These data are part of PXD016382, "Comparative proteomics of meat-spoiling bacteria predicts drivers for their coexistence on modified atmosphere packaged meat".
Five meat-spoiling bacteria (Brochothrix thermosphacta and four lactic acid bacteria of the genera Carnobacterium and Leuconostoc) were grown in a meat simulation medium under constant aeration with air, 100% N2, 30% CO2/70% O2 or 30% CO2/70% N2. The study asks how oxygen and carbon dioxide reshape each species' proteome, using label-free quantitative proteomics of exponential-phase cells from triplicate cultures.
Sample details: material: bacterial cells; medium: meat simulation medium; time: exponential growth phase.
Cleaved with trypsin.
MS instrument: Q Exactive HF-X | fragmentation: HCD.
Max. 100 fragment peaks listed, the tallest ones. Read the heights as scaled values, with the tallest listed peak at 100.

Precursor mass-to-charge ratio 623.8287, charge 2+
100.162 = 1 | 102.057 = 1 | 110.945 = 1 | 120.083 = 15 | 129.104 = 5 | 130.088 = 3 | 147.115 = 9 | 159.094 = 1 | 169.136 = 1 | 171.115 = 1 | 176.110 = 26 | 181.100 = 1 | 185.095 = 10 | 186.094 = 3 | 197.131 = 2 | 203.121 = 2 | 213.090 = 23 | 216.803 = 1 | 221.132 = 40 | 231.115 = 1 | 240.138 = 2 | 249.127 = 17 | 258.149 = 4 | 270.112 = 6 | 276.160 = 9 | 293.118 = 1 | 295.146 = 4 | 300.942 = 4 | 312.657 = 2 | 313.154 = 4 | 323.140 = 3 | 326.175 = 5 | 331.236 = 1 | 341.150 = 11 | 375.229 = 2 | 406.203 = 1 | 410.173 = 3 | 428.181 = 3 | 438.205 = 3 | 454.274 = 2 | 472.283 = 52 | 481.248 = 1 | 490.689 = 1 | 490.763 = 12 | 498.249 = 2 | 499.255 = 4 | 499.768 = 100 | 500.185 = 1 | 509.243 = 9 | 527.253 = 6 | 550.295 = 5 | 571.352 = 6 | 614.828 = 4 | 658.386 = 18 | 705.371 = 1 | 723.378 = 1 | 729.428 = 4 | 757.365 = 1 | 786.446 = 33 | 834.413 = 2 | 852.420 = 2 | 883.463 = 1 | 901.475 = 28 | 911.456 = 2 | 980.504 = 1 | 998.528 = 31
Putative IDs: {"FTPN(deam)GASVPVEK": "almost certain, 99%"}
Mods: deamidation on N4 | Chemical formula: C56H87N13O19 | Theoretical neutral mass: 1245.6241 Da | Precursor mass error: +15.0 ppm | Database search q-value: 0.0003
Peak assignments: immonium E = 102.057 | immonium F = 120.083 | y1-18 = 129.104 | y1-17 = 130.088 | y1 = 147.115 | VP-28 internal = 169.136 | PN(deam)-28 internal = 185.095 | VP internal = 197.131 | PN(deam) internal = 213.090 | a2 = 221.132 | b2-18 = 231.115 | b2 = 249.127 | y2-18 = 258.149 | PN(deam)G internal = 270.112 | y2 = 276.160 | PVE internal = 326.175 | PN(deam)GA internal = 341.150 | y3 = 375.229 | PN(deam)GAS internal = 428.181 | y4-18 = 454.274 | y4 = 472.283 | y10-18^2+ = 490.763 | y10^2+ = 499.768 | PN(deam)GASV internal = 527.253 | y11^2+ = 550.295 | y5 = 571.352 | precursor-18^2+ = 614.828 | y6 = 658.386 | y7 = 729.428 | b8-18 = 757.365 | y8 = 786.446 | y9-18 = 883.463 | y9 = 901.475 | y10 = 998.528